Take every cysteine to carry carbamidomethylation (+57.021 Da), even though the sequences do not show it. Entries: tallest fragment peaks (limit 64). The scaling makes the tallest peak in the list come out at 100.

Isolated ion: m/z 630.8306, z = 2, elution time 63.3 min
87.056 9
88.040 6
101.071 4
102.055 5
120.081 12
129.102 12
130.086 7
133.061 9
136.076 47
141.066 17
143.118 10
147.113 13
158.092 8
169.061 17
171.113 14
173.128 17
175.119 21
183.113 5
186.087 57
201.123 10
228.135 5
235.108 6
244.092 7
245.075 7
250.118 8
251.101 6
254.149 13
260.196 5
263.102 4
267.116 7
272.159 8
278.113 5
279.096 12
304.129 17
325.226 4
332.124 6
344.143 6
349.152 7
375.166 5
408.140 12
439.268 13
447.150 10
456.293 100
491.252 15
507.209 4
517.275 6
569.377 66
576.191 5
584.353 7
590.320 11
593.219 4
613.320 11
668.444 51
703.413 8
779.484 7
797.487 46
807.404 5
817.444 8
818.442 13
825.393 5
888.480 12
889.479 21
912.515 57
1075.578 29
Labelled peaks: y_1+ 175.119, y_4+ 456.293, y_5+ 569.377, y_6+ 668.444, y_7+ 797.487, y_8+ 912.515, y_9+ 1075.578, b_2+ 186.087, b_3+ 349.152, b_5+ 593.219, y_4-NH3+ 439.268, y_7-H2O+ 779.484, b_2-NH3+ 169.061, b_3-NH3+ 332.124, b_4-NH3+ 447.150, b_5-NH3+ 576.191, a_2+ 158.092, internal-DE 245.075, internal-NY-CO 250.118, internal-YD-CO 251.101, internal-NY 278.113, internal-YD 279.096, internal-DEV 344.143, internal-YDE 408.140, internal-YDEV 507.209, immonium N 87.056, immonium D 88.040, immonium E 102.055, immonium Y 136.076
Best hit: ANYDEVIPALR
Reliability: 0.99
Also possible: none in contention
Elemental formula: C56H89N15O18
Calculated monoisotopic mass: 1259.6510 Da
Backbone bonds with an ion: 7 of 10
Species: Segatella baroniae
Neutral mass: 1259.647 Da
Order taken from the database: A1-N2, P8-L10

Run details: Origin (species): Segatella baroniae B14. Conditions of this sample: strain: B14; material: cells; medium: M2-B. Proteins were subjected to digestion with trypsin. Note that the data were acquired on Q Exactive HF with HCD fragmentation.